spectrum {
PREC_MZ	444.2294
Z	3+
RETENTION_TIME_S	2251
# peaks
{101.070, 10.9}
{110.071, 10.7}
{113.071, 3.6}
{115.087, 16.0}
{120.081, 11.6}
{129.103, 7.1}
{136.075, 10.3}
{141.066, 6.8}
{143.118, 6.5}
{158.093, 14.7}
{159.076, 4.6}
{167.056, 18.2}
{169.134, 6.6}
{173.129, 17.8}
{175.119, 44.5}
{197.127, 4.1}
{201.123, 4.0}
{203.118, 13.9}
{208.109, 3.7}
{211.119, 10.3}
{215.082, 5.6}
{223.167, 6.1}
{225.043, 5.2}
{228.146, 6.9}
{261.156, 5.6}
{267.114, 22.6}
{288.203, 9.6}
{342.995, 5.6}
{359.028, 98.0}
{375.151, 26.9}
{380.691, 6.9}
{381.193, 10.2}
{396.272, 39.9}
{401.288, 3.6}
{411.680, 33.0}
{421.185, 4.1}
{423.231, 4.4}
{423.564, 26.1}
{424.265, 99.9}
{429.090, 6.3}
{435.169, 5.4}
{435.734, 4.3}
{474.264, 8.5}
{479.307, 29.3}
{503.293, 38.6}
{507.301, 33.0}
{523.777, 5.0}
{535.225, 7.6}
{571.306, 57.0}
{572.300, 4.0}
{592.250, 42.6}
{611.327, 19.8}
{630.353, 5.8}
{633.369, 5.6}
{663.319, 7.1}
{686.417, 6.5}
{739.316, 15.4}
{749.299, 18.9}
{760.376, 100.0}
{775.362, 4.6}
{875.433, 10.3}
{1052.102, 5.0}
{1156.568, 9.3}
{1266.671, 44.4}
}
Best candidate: ARPVM(ox)PC(cam)SQIR [very high, 99%]
Theoretical neutral mass: 1329.6646 Da
Bonds covered: 7 of 10
Species: Drosophila melanogaster
Stretches of unproven order: A1-R2, P3-V4, S8-Q9
Ion assignments:
- y1 +R, 175.119
- y2 +I, 288.203
- y4 +SQ, 503.293
- y5 +C(cam), 663.319
- y6 +P, 760.376
- y6++, 380.691
- b2 +AR, 228.146
- b4 +PV, 424.265
- b5 +M(ox), 571.306
- b10, 1156.568
- y1-NH3, 158.093
- b2-NH3, 211.119
- b5-CH4SO, 507.301
- a4, 396.272
- immonium Q, 101.070

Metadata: The sample was taken from Drosophila melanogaster. Experimental condition: strain: w1118; material: sperm from seminal vesicles; time: 7 days old; medium: cornmeal medium. The peptides come from proteins digested with trypsin. Mass spectrometer used: Q Exactive.